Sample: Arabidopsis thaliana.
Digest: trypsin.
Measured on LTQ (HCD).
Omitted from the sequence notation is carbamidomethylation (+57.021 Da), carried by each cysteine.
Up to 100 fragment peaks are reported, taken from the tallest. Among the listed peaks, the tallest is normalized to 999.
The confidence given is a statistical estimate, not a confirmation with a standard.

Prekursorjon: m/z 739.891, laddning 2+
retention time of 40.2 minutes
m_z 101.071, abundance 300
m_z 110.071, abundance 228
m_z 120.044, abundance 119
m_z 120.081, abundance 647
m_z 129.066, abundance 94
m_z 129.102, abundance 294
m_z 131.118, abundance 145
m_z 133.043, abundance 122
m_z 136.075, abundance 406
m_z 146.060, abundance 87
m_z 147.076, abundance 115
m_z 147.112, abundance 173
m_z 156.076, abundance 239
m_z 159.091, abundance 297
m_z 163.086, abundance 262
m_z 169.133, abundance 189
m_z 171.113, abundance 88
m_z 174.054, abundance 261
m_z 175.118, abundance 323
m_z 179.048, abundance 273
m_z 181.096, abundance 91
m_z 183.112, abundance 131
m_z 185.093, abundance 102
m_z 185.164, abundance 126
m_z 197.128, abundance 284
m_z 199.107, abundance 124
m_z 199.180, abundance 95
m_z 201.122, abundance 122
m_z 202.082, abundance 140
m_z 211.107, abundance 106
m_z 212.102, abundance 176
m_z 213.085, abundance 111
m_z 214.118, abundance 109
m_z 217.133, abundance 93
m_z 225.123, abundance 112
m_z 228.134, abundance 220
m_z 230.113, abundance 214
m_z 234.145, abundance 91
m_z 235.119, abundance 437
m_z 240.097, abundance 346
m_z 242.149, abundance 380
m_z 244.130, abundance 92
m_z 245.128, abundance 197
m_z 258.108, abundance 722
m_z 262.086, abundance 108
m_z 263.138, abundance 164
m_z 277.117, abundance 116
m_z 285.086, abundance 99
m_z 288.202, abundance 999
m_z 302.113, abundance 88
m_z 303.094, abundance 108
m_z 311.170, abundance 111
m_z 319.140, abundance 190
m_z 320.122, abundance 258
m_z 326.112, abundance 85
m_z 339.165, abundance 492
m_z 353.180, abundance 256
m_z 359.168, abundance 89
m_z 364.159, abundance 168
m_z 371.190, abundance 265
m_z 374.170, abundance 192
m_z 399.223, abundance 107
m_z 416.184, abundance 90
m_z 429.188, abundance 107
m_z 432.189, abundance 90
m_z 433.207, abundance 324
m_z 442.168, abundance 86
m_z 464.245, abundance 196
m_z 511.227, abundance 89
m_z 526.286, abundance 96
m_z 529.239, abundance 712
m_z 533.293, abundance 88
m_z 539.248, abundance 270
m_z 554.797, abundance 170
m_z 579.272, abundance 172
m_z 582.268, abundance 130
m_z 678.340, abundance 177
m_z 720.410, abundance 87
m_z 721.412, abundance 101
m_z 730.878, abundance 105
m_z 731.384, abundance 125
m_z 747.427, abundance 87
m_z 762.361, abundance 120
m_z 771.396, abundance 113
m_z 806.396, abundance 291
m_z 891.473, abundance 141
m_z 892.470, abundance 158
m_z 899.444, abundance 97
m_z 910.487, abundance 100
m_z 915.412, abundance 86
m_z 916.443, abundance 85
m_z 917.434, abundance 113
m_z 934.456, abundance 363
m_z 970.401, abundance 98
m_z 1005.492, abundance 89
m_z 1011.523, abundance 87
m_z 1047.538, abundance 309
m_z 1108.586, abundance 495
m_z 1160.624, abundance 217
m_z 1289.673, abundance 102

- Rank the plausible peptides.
  QEIPTYTLADISK
Chance of being right: 0.99
Close rivals: none

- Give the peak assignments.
  101.071 -> a1, 129.102 -> y1-H2O, 136.075 -> imm(Y), 147.112 -> y1, 230.113 -> a2, 234.145 -> y2, 240.097 -> b2-H2O, 258.108 -> b2, 353.180 -> b3-H2O, 371.190 -> b3, 533.293 -> y5, 554.797 -> y10^2, 730.878 -> precursor-H2O^2, 731.384 -> precursor-NH3^2, 747.427 -> y7, 892.470 -> y8-H2O, 910.487 -> y8, 1011.523 -> y9, 1108.586 -> y10

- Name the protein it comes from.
  Phenylalanine--tRNA ligase beta subunit, cytoplasmic (At1g72550, Q9SGE9), residues 91 to 103 (other genes whose proteins hold it: 1).

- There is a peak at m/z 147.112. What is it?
  m/z: 147.112 | Ion: y1 | Description: the last residue (K), charge 1+

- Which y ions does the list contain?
  y1, y2, y5, y7, y8, y9 and y10.

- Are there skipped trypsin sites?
  The peptide contains none.